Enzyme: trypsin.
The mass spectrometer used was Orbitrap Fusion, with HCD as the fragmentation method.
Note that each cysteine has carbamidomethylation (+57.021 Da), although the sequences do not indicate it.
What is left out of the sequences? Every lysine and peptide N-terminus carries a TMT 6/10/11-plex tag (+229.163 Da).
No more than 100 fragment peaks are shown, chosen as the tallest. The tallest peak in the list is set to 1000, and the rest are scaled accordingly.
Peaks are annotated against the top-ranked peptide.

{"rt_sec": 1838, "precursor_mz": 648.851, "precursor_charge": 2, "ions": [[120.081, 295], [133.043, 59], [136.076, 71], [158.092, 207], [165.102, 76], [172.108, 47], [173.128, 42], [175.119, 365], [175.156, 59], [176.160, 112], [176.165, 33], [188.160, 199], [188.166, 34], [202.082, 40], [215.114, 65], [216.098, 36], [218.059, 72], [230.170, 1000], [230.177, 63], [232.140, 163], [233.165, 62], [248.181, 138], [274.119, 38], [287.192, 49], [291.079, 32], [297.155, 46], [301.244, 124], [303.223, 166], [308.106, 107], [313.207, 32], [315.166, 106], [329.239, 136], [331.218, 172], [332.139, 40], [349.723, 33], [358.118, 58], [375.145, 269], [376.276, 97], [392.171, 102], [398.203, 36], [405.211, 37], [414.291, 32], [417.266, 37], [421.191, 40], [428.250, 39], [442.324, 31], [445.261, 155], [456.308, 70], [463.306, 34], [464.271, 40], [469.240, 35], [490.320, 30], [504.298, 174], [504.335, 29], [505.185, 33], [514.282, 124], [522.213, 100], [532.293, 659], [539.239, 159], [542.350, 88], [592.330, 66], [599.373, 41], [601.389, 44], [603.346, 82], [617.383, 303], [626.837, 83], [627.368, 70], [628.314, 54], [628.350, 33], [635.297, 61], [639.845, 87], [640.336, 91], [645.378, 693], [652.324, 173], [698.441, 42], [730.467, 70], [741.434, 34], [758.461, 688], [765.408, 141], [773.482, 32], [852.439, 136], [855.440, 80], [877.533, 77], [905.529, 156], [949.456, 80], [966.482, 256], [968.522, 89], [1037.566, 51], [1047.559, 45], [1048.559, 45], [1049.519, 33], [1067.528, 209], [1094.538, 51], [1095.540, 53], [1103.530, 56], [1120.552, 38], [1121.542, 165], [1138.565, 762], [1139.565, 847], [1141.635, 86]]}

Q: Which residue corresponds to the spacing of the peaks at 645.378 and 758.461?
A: Here the gap is 113.083, a match for leucine or isoleucine (L/I) with its residue mass of 113.084.

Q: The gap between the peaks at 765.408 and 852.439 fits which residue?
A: The two peaks differ by 87.031; this matches serine (S), residue mass 87.032.

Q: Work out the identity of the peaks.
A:
- 175.119: y1 +R
- 232.140: y2 +G
- 392.171: y3 +C
- 539.239: y4 +F
- 652.324: y5 +L
- 765.408: y6 +I
- 852.439: y7 +S
- 966.482: y8 +N
- 331.218: b1 +T
- 445.261: b2 +N
- 532.293: b3 +S
- 645.378: b4 +I
- 758.461: b5 +L
- 905.529: b6 +F
- 158.092: y1-NH3
- 215.114: y2-NH3
- 375.145: y3-NH3
- 522.213: y4-NH3
- 635.297: y5-NH3
- 949.456: y8-NH3
- 514.282: b3-H2O
- 627.368: b4-H2O
- 628.350: b4-NH3
- 741.434: b5-NH3
- 1047.559: b7-H2O
- 303.223: a1
- 417.266: a2
- 504.298: a3
- 617.383: a4
- 730.467: a5
- 877.533: a6
- 639.845: prec-H2O^2
- 640.336: prec-NH3^2
- 202.082: internal NS
- 218.059: internal CG
- 297.155: internal NSI-H2O
- 308.106: internal FC
- 315.166: internal NSI
- 421.191: internal LFC
- 428.250: internal NSIL
- 120.081: imm. F
- 133.043: imm. C(cam)
- 230.170: intact tag
- 1048.559: b7-H2O M+1

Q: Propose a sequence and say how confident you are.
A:
* TNSILFCGR (99%)